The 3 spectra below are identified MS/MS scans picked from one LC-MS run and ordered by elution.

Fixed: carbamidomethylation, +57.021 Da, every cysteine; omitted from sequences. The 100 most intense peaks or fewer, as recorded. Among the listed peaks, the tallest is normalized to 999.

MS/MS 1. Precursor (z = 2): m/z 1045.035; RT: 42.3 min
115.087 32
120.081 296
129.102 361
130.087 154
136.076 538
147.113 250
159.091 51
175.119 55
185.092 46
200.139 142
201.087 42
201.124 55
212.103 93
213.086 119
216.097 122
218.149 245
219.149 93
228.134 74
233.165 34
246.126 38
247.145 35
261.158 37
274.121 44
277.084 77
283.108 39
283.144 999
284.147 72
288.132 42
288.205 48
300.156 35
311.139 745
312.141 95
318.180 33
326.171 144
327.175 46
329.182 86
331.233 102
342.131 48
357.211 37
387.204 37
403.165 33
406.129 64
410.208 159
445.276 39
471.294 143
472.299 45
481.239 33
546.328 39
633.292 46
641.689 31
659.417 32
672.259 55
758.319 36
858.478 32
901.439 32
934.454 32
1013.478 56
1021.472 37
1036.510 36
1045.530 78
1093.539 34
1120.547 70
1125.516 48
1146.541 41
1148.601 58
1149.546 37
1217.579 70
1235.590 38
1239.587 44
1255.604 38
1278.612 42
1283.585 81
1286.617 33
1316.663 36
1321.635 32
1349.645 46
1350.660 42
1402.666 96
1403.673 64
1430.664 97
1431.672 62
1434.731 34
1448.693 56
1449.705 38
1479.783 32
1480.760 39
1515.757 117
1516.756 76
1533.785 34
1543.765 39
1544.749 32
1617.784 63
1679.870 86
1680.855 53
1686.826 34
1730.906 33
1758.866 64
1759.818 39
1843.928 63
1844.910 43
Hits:
* YFVAEETERGTFLTNLAK (prob. 99%)
Modifications: none
Order taken from the database: Y1-F2, E6-R9, G10-T11
Ion assignments:
120.081	imm F
129.102	y1-H2O
130.087	y1-NH3
136.076	imm Y
147.113	y1
200.139	y2-H2O
201.087	internal AE
201.124	y2-NH3
216.097	internal TN
218.149	y2
219.149	internal FV-CO
228.134	internal NL
233.165	internal FL-CO
247.145	internal FV
261.158	internal FL
283.144	a2
284.147	a2 iso1
300.156	internal VAE
311.139	b2
312.141	b2 iso1
318.180	internal FVA
329.182	internal LTN
331.233	y3
410.208	b3
445.276	y4
481.239	b4
546.328	y5
633.292	b11-H2O^2+
659.417	y6
1036.510	prec-NH3^2+
1125.516	b9
1255.604	a11
1283.585	b11
1402.666	a12
1403.673	a12 iso1
1430.664	b12
1431.672	b12 iso1
1479.783	y13
1515.757	a13
1516.756	a13 iso1
1543.765	b13
1679.870	y15
1758.866	b15

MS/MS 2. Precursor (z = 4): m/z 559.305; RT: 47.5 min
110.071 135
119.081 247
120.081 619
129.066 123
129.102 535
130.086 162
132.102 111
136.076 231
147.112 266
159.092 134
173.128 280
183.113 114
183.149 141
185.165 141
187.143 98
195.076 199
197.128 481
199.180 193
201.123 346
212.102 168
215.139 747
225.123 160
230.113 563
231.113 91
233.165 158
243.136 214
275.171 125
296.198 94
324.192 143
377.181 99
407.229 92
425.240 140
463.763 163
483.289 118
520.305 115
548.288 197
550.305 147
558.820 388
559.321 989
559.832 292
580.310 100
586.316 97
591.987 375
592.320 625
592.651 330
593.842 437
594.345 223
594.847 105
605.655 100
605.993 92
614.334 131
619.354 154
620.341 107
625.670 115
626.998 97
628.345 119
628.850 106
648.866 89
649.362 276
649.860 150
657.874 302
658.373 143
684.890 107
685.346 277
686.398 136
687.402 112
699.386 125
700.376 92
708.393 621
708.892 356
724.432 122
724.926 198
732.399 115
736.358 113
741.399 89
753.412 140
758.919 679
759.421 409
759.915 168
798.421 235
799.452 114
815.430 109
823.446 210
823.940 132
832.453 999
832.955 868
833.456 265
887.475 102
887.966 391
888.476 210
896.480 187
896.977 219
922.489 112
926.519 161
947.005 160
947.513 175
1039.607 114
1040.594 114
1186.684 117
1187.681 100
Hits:
* EIVTQFTTQFLKLHCLQK (prob. 99%)
Modifications: only the fixed ones
Order taken from the database: E1-I2, C15-L16
Ion assignments:
110.071	imm H
120.081	imm F
129.102	y1-H2O
130.086	y1-NH3
147.112	y1
173.128	internal VT-CO
183.113	internal VT-H2O
201.123	internal VT
212.102	internal TQ-H2O
215.139	a2
225.123	b2-H2O
230.113	internal TQ
243.136	b2
275.171	y2
324.192	b3-H2O
377.181	internal TQF
425.240	b4-H2O
463.763	y7^2+
520.305	y8^2+
548.288	y4
593.842	y9^2+
594.345	y9^2+ iso1
594.847	y9^2+ iso2
649.362	y10-NH3^2+
649.860	y10-NH3^2+ iso1
657.874	y10^2+
658.373	y10^2+ iso1
685.346	y5
699.386	y11-H2O^2+
700.376	b6-H2O
708.393	y11^2+
708.892	y11^2+ iso1
758.919	y12^2+
759.421	y12^2+ iso1
798.421	y6
823.446	y13-H2O^2+
823.940	y13-H2O^2+ iso1
832.453	y13^2+
832.955	y13^2+ iso1
833.456	y13^2+ iso2
887.475	y14-H2O^2+
887.966	y14-NH3^2+
896.480	y14^2+
896.977	y14^2+ iso1
926.519	y7
947.005	y15^2+
947.513	y15^2+ iso1
1039.607	y8
1186.684	y9
1187.681	y9 iso1

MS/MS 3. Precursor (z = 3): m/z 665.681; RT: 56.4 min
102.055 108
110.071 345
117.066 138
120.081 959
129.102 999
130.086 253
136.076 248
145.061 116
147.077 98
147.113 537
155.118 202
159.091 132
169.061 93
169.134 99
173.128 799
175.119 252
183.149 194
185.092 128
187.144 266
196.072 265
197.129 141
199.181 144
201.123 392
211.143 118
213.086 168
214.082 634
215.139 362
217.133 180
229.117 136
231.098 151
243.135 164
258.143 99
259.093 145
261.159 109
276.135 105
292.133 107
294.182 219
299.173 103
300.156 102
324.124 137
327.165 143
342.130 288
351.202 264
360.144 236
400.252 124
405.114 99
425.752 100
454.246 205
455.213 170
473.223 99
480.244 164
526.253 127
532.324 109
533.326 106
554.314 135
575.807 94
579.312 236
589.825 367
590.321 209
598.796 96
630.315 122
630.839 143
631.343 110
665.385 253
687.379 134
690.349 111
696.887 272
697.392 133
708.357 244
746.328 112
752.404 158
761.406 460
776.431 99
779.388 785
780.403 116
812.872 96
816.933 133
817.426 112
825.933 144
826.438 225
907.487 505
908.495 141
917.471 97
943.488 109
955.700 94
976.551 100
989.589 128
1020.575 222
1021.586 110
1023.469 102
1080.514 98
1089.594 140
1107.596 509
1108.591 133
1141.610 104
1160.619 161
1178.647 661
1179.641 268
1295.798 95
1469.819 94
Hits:
* GSSLEETIASLKAEVEGFK (prob. 99%)
Modifications: none
Order taken from the database: G1-S2, S3-L4, T7-I8
Ion assignments:
102.055	imm E
117.066	a2
120.081	imm F
129.102	y1-H2O
130.086	y1-NH3
145.061	b2
147.113	y1
173.128	internal SL-CO
187.144	internal TI-CO
197.129	internal TI-H2O
201.123	internal SL
213.086	internal ET-H2O
214.082	b3-H2O
215.139	internal TI
229.117	internal EV
231.098	internal ET
243.135	internal LE
259.093	internal EE
294.182	y2
300.156	internal AEV
327.165	b4-H2O
351.202	y3
400.252	internal ASLK
454.246	y8^2+
473.223	internal LEET
480.244	y4
554.314	y10^2+
579.312	y5
589.825	y11^2+
690.349	y6-H2O
696.887	y13^2+
697.392	y13^2+ iso1
708.357	y6
752.404	y14-H2O^2+
761.406	y14^2+
779.388	y7
816.933	y15-H2O^2+
825.933	y15^2+
826.438	y15^2+ iso1
907.487	y8
908.495	y8 iso1
917.471	y17-NH3^2+
1020.575	y9
1021.586	y9 iso1
1089.594	y10-H2O
1107.596	y10
1108.591	y10 iso1
1160.619	y11-H2O
1178.647	y11
1179.641	y11 iso1

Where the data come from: Conditions of this sample: run type: standard. Precursor fragmentation: HCD. Material: synthetic peptides.